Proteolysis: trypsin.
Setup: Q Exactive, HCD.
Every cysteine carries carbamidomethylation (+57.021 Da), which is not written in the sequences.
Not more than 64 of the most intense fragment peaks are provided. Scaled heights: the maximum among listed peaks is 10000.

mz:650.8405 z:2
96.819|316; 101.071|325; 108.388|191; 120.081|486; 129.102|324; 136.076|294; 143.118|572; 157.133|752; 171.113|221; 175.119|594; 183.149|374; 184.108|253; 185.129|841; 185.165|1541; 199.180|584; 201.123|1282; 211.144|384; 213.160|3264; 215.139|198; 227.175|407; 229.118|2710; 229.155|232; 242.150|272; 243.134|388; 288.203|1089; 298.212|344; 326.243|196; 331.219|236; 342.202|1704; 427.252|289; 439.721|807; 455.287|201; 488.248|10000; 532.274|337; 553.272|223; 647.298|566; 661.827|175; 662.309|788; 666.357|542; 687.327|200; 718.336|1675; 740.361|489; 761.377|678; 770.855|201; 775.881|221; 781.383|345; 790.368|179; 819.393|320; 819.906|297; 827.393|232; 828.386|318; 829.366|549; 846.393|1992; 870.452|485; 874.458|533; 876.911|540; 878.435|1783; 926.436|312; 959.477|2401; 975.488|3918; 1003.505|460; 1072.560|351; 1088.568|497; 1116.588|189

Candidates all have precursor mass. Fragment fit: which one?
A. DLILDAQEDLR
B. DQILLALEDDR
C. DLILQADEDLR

The answer is C, DLILQADEDLR. The b and y ion matches total 9 for A, 3 for B and 11 for C.

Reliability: 99%
Marked peaks: immonium Q at 101.071 | y1 at 175.119 | a2 at 201.123 | b2 at 229.118 | y2 at 288.203 | b3 at 342.202 | b4 at 455.287 | y4 at 532.274 | y5 at 647.298 | y6 at 718.336 | y7-H2O at 828.386 | y7-NH3 at 829.366 | y7 at 846.393 | y8 at 959.477 | y9 at 1072.560
Likely interfering peptide: LVIPPDLAYGSR (2+), giving b2 at 213.160 | b3 at 326.243 | y5 at 553.272 | y6 at 666.357 | y7 at 781.383 | y8 at 878.435 | y9 at 975.488 | y10 at 1088.568